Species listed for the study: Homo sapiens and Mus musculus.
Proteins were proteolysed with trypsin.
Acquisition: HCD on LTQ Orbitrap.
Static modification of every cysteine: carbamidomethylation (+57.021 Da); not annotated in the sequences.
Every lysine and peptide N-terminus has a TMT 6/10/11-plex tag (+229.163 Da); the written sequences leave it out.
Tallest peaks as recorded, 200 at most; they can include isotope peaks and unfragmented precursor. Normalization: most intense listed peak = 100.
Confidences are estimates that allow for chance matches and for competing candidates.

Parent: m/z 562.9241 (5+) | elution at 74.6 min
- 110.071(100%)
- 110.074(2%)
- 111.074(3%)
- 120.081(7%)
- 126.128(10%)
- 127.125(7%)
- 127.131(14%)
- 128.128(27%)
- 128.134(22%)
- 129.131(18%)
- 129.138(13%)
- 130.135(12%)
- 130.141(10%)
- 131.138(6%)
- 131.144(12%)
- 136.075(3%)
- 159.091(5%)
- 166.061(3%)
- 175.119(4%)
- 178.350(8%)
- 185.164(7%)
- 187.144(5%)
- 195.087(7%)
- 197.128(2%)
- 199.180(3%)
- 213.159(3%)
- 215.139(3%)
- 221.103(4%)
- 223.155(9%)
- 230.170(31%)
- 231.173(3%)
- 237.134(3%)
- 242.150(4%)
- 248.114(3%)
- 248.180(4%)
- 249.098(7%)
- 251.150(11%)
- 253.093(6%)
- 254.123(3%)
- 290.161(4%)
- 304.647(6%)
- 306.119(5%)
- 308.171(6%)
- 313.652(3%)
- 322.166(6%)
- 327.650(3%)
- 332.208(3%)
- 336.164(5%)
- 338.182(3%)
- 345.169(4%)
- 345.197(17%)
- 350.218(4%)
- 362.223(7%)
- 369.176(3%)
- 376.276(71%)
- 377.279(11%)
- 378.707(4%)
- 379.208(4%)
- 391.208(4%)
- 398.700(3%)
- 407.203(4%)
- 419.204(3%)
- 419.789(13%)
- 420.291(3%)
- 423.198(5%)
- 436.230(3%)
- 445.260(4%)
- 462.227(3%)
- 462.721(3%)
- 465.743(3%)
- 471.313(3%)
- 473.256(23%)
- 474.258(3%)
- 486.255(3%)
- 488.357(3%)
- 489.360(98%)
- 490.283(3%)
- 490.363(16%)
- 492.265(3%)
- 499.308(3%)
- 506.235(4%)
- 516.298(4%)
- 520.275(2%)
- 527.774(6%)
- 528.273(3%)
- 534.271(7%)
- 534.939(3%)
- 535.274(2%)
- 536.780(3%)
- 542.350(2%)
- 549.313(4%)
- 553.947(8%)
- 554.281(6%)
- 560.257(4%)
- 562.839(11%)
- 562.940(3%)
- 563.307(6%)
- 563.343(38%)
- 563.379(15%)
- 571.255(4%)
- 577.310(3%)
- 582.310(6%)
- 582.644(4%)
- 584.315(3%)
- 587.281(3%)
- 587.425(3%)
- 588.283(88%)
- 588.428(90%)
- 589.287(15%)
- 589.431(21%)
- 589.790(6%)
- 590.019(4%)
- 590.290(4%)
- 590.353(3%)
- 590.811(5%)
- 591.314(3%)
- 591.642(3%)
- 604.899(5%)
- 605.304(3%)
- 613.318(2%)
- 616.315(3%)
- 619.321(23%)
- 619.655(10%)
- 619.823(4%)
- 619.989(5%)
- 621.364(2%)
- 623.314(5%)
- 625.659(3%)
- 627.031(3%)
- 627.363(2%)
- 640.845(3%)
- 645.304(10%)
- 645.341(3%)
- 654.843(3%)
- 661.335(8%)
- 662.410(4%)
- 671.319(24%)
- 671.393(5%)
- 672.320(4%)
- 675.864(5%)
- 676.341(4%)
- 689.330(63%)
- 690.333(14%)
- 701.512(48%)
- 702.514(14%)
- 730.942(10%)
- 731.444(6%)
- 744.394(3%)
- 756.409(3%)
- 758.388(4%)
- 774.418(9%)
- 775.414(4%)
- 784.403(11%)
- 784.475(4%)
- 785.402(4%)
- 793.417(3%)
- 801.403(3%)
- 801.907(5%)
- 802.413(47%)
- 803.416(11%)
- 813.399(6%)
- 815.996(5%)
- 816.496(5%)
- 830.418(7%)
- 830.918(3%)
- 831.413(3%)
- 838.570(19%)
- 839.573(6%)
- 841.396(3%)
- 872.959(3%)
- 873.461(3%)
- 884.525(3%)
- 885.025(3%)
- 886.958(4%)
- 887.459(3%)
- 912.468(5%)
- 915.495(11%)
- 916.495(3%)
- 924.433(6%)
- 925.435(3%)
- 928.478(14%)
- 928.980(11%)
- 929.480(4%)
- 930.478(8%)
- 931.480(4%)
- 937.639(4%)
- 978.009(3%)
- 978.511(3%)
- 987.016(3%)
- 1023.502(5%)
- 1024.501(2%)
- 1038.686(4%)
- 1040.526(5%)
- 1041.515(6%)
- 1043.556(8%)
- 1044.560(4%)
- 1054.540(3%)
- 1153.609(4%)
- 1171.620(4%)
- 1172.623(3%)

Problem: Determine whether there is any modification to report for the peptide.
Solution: No, nothing to report.

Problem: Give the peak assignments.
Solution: 110.071 (immonium H), 111.074 (immonium H isotope), 126.128 (tag reporter), 127.125 (tag reporter), 127.131 (tag reporter), 128.128 (tag reporter), 128.134 (tag reporter), 129.131 (tag reporter), 129.138 (tag reporter), 130.135 (tag reporter), 130.141 (tag reporter), 131.138 (tag reporter), 131.144 (tag reporter), 185.164 (internal LV-CO), 187.144 (internal TL-CO), 195.087 (internal HG), 197.128 (internal TL-H2O), 213.159 (internal LV), 215.139 (internal TL), 223.155 (internal IH-CO), 230.170 (tag ion), 231.173 (tag ion isotope), 237.134 (internal VH), 242.150 (internal IQ), 251.150 (internal IH), 253.093 (internal HD), 308.171 (internal HGI), 338.182 (internal TVH), 345.197 (b1), 350.218 (internal VHL), 376.276 (y1), 377.279 (y1 isotope), 379.208 (internal IQH), 419.789 (y5++), 420.291 (y5++ isotope), 423.198 (internal GIHD), 436.230 (internal IQHG), 445.260 (a2), 473.256 (b2), 474.258 (b2 isotope), 489.360 (y2), 490.363 (y2 isotope), 534.939 (b12+++), 535.274 (b12+++ isotope), 553.947 (b13+++), 554.281 (b13+++ isotope), 571.255 (b3-NH3), 588.283 (b3), 588.428 (y3), 589.287 (b3 isotope), 589.431 (y3 isotope), 590.019 (y14+++), 590.353 (y14+++ isotope), 590.811 (b8++), 591.314 (b8++ isotope), 604.899 (y9++), 619.321 (b9++), 619.823 (b9++ isotope), 661.335 (a4), 662.410 (y10++), 671.319 (b4-H2O), 672.320 (b4-H2O isotope), 675.864 (b10++), 689.330 (b4), 690.333 (b4 isotope), 701.512 (y4), 702.514 (y4 isotope), 730.942 (y11++), 731.444 (y11++ isotope), 744.394 (b11++), 774.418 (a5), 784.403 (b5-H2O), 785.402 (b5-H2O isotope), 801.907 (b12++), 802.413 (b5), 803.416 (b5 isotope), 815.996 (y13++), 816.496 (y13++ isotope), 830.418 (b13++), 830.918 (b13++ isotope), 831.413 (b13++ 2nd isotope), 838.570 (y5), 839.573 (y5 isotope), 884.525 (y14++), 885.025 (y14++ isotope), 886.958 (b14++), 887.459 (b14++ isotope), 915.495 (b6), 916.495 (b6 isotope), 928.478 (b15-H2O++), 928.980 (b15-H2O++ isotope), 929.480 (b15-H2O++ 2nd isotope), 937.639 (y6), 978.009 (b16-H2O++), 978.511 (b16-H2O++ isotope), 987.016 (b16++), 1038.686 (y7), 1043.556 (b7), 1044.560 (b7 isotope)

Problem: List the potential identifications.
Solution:
1) DQDTLIQHGIHDGLTVHLVIK	99%